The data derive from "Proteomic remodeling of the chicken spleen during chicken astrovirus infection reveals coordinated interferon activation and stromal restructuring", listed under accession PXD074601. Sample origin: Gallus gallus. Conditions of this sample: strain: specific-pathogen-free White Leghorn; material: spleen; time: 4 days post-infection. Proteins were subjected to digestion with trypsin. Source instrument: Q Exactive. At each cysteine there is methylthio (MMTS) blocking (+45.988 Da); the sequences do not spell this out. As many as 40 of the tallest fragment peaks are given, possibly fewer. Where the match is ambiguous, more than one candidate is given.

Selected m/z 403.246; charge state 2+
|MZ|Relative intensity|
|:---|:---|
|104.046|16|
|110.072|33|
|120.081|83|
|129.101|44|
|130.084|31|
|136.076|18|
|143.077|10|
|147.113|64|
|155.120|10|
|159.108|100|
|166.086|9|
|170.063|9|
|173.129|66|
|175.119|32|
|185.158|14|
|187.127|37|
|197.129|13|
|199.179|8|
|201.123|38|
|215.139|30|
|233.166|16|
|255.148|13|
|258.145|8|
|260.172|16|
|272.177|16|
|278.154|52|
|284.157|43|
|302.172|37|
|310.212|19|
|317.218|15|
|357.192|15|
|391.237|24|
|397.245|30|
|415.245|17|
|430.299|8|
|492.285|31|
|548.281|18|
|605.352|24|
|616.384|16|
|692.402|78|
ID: ISITLMK
Certainty: 99%
Modifications: none | Observed mass: 804.477 Da
Fragment annotation: 129.101: y1-H2O+; 130.084: y1-NH3+; 147.113: y1+; 173.129: a2+; 201.123: b2+; 278.154: y2+; 302.172: int. SIT; 391.237: y3+; 397.245: b4-H2O+; 492.285: y4+; 692.402: y6+